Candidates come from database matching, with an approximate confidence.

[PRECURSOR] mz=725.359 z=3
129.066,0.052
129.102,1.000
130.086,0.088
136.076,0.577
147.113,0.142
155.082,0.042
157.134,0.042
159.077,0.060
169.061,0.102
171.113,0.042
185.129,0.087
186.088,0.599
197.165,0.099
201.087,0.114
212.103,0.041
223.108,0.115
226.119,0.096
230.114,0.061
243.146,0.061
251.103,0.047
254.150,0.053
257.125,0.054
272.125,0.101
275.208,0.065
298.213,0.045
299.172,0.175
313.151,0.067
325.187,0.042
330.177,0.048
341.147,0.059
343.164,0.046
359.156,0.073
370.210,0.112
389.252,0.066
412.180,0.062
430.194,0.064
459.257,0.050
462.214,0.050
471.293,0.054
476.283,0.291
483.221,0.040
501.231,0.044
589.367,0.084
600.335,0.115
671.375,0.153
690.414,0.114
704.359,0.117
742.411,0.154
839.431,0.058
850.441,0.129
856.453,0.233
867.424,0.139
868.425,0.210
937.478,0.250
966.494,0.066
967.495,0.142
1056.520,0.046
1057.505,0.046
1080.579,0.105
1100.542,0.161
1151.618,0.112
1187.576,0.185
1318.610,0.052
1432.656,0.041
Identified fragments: 147.113 y1+ +K; 275.208 y2+ +K; 389.252 y3+ +N; 476.283 y4+ +S; 589.367 y5+ +I; 690.414 y6+ +T; 850.441 y7+ +C[Carbamidomethyl]; 937.478 y8+ +S; 1100.542 y9+ +Y; 1187.576 y10+ +S; 1318.610 y11+ +M; 1432.656 y12+ +N; 471.293 b5+; 600.335 b6+ +E; 671.375 b7+ +A; 742.411 b8+ +A; 856.453 b9+ +N; 129.102 y1-H2O+; 130.086 y1-NH3+; 459.257 y4-NH3+; 839.431 b9-NH3+; 1056.520 b11-H2O+; 1057.505 b11-NH3+; 159.077 int. SA; 186.088 int. AN; 201.087 int. AE; 212.103 int. SAA-H2O; 223.108 int. SY-CO; 230.114 int. SAA; 243.146 int. NK; 251.103 int. SY; 257.125 int. AAN; 272.125 int. AAE; 330.177 int. SNK; 343.164 int. AAEA; 359.156 int. SAAE; 136.076 imm. Y
Top hit: KISAAEAANMSYSC[Carbamidomethyl]TISNKK
Posterior probability: 99%
Modifications: carbamidomethylation on C14
Theoretical neutral mass: 2173.0507 Da
Intensity explained: 71%
Bond coverage: 15 of 19
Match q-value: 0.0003
Protein: Protease complex-associated polypeptide (prcA, F7ITJ4)
Protein positions: 435-454
Order not shown by the fragments: K1-A5

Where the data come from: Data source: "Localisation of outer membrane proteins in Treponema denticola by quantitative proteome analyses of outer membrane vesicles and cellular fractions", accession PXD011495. The sample was sourced from Treponema denticola ATCC 35405. Label-free proteomics of Treponema denticola outer membrane vesicles and cellular fractions to localise outer membrane proteins and lipoproteins. Whole cell samples are compared with other fractions across replicates. Sample conditions: strain: ATCC 35405. Protease: trypsin. Fragmentation was carried out by HCD, with Q Exactive as the instrument.